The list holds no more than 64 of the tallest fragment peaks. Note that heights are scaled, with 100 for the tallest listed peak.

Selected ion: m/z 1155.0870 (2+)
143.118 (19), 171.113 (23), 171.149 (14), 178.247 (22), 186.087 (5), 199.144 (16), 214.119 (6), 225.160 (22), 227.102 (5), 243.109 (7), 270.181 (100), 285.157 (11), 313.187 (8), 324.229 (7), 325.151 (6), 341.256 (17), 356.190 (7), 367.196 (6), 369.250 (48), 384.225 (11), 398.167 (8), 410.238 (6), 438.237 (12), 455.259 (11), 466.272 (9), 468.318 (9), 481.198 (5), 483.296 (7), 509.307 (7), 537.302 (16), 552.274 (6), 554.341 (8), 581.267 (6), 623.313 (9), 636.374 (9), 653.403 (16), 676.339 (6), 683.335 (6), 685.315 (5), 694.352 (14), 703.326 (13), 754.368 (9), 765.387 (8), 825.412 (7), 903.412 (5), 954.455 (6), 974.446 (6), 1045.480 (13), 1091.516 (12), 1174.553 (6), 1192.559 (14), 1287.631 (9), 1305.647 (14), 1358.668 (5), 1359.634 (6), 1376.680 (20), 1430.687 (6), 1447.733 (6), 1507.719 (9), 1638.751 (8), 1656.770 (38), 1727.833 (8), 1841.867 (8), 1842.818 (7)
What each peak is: 703.326: y6, 903.412: y8, 974.446: y9, 1045.480: y10, 1430.687: y14, 1656.770: y16, 1727.833: y17, 1841.867: y18, 171.113: b2, 270.181: b3, 369.250: b4, 468.318: b5, 653.403: b7, 685.315: y6-H2O, 1638.751: y16-H2O, 636.374: b7-NH3, 143.118: a2, 341.256: a4, 171.149: internal-VV-CO, 186.087: internal-NA, 199.144: internal-VV, 214.119: internal-VN, 227.102: internal-PE, 285.157: internal-VNA, 313.187: internal-VVN, 384.225: internal-VVNA, 398.167: internal-PEGN
Call: GIVVVNAPEGNTIAAAEHTIAMM, near certain, 99%
Molecular formula: C99H165N27O32S2; Monoisotopic mass: 2308.1555 Da; Precursor error: +1.7 ppm; Intensity explained: 56%; Measured neutral mass: 2308.159 Da; Termini: one end was not made by the enzyme

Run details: The sample is from Moorella thermoacetica ATCC 39073. Sample conditions: strain: ATCC 39073. Enzyme: trypsin. For these measurements the instrument was Orbitrap Fusion Lumos and fragmentation was done by HCD.